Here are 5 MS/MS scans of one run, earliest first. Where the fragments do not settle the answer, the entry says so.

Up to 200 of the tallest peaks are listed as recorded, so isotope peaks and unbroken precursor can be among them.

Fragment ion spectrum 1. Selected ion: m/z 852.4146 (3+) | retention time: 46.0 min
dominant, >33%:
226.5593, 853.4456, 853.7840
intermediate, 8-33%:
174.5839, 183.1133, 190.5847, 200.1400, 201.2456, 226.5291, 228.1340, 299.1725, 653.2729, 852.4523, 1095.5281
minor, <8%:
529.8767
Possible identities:
  QVALGAGM[+15.9949]SSGSDAVTINKVC[+57.0215]ASGMK [uncertain, 50%]
  QVALGAGMSSGSDAVTINKVC[+57.0215]ASGM[+15.9949]K [outside chance, 10%]
  something else [uncertain, 40%]
The site of the modification is ambiguous.
Fragment annotation, assuming the first: 653.2729 -> y6 | 228.1340 -> b2 | 299.1725 -> b3 | 200.1400 -> a2

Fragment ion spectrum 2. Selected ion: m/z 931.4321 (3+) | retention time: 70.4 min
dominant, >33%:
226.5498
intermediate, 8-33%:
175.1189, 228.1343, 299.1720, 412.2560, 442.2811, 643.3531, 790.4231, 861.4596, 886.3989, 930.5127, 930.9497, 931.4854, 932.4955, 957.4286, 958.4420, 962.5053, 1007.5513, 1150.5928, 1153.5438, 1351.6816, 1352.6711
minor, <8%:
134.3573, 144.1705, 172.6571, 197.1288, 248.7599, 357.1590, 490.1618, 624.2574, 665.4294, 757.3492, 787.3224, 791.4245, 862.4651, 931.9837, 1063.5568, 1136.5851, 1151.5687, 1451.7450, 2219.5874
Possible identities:
  HELDEYVAPVC[+57.0215]EAESTTAFSNPAVR [secure, 99%]
Monoisotopic mass: 2791.2759 Da
Precursor mass error: -0.5 ppm
Protein: Cytochrome b-c1 complex subunit 2, mitochondrial (FOMPIDRAFT_1023992, S8E5T2)
Location: 128-152
Order not shown by the fragments: H1-E5, P9-V10, C11-A13, S20-N21, P22-V24
Fragment annotation: 175.1189 -> y1 | 442.2811 -> y4 | 643.3531 -> y6 | 790.4231 -> y7 | 861.4596 -> y8 | 962.5053 -> y9 | 1063.5568 -> y10 | 1150.5928 -> y11 | 624.2574 -> b5 | 787.3224 -> b6 | 886.3989 -> b7 | 957.4286 -> b8 | 1153.5438 -> b10 | 757.3492 -> b13 2+ | 357.1590 -> internal PVC[+57.0215] | 490.1618 -> internal C[+57.0215]EAE | 791.4245 -> y7 isotope | 862.4651 -> y8 isotope
Another precursor seems to contribute: NIALVSQEPTLYSGTIR, 2+, precursor 931.51. Ions: 228.1343 -> b2 | 299.1720 -> b3 | 412.2560 -> b4 | 1007.5513 -> y9 | 1351.6816 -> y12

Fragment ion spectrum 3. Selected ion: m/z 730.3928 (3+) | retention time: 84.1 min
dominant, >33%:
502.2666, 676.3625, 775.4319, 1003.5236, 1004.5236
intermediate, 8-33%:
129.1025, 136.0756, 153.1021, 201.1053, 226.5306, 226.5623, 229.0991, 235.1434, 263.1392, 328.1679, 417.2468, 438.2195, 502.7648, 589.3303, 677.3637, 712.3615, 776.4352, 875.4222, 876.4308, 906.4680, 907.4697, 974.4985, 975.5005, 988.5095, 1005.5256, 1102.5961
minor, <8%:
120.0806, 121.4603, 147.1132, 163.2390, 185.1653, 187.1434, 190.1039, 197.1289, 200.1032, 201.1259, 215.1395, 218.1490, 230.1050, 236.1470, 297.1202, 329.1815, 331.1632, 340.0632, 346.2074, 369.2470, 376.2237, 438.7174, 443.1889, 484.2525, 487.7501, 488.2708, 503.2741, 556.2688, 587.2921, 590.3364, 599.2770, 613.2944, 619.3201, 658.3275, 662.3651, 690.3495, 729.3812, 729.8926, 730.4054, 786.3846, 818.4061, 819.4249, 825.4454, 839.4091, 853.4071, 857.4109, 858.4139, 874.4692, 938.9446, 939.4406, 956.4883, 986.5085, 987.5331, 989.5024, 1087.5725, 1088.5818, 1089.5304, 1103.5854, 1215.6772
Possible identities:
  YVLDAGAQGVLVPMVSTAAQAK [secure, 99%]
Monoisotopic mass: 2188.1562 Da
Precursor mass error: +0.2 ppm
Protein: HpcH/HpaI aldolase/citrate lyase domain-containing protein (FOMPIDRAFT_1165948, S8E3M1)
Location: 95-116
Order not shown by the fragments: Y1-V2, D4-A7, T17-A18
Fragment annotation: 147.1132 -> y1 | 218.1490 -> y2 | 346.2074 -> y3 | 417.2468 -> y4 | 589.3303 -> y6 | 676.3625 -> y7 | 775.4319 -> y8 | 906.4680 -> y9 | 1003.5236 -> y10 | 502.2666 -> y10 2+ | 1102.5961 -> y11 | 1215.6772 -> y12 | 263.1392 -> b2 | 376.2237 -> b3 | 690.3495 -> b7 | 818.4061 -> b8 | 875.4222 -> b9 | 974.4985 -> b10 | 1087.5725 -> b11 | 129.1025 -> y1-H2O | 201.1259 -> y2-NH3 | 329.1815 -> y3-NH3 | 986.5085 -> y10-NH3 | 857.4109 -> b9-H2O | 956.4883 -> b10-H2O | 235.1434 -> a2 | 197.1289 -> internal VP | 200.1032 -> internal AQ | 201.1053 -> internal PM-CO | 229.0991 -> internal PM | 328.1679 -> internal VPM | 331.1632 -> internal STAA | 369.2470 -> internal GVLV | 136.0756 -> Y immonium | 230.1050 -> internal PM isotope | 236.1470 -> a2 isotope | 502.7648 -> y10 2+ isotope | 590.3364 -> y6 isotope | 677.3637 -> y7 isotope | 776.4352 -> y8 isotope | 858.4139 -> b9-H2O isotope | 876.4308 -> b9 isotope | 907.4697 -> y9 isotope | 975.5005 -> b10 isotope | 1004.5236 -> y10 isotope | 1005.5256 -> y10 2nd isotope | 1088.5818 -> b11 isotope

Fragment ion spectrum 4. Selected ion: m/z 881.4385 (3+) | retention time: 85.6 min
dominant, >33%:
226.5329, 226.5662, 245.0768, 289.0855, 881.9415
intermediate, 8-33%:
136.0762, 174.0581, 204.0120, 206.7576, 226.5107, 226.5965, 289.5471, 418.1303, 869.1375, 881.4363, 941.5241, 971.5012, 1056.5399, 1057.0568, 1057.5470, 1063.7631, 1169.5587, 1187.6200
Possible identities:
  [+42.0106]-MDEIGIEIQKQEPTFEHVVTEK [uncertain, 60%]
  something else [uncertain, 40%]
Fragment annotation: 971.5012 -> y16 2+ | 1056.5399 -> y18 2+ | 174.0581 -> b1 | 289.0855 -> b2 | 418.1303 -> b3 | 881.4363 -> parent 3+

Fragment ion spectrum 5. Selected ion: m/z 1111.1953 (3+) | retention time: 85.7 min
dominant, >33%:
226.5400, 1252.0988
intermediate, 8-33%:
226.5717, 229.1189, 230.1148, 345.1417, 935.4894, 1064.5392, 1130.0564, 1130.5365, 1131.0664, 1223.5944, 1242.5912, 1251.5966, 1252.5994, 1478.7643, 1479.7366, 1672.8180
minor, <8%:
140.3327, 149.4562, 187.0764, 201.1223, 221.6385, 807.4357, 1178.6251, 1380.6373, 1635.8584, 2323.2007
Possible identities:
  VETQDGTVGWGEGTLEGHTEAIEGAYQDIIR [probable, 90%]
Monoisotopic mass: 3330.5640 Da
Precursor mass error: +0.0 ppm
Protein: Mandelate racemase/muconate lactonizing enzyme C-terminal domain-containing protein (FOMPIDRAFT_156081, S8EAV9)
Location: 22-52
Order not shown by the fragments: V1-E2, T3-V8, G9-W10, G11-E16, G17-H18, T19-I22, G24-A25, Y26-R31
Fragment annotation: 807.4357 -> y6 | 935.4894 -> y8 | 1064.5392 -> y9 | 1478.7643 -> y13 | 1672.8180 -> y15 | 1130.0564 -> y21 2+ | 1251.5966 -> y23 2+ | 229.1189 -> b2 | 1242.5912 -> y23-H2O 2+ | 201.1223 -> a2 | 345.1417 -> internal TQD | 1252.0988 -> y23 2+ isotope | 1252.5994 -> y23 2+ 2nd isotope

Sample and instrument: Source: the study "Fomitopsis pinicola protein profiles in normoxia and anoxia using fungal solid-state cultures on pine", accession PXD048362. The sample material stems from Fomitopsis pinicola. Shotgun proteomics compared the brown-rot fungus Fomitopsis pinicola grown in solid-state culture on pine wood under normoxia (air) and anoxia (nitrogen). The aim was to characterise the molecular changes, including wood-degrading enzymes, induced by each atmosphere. Peptides were produced with trypsin as the protease. The experiment used Orbitrap Exploris 480 as its mass spectrometer.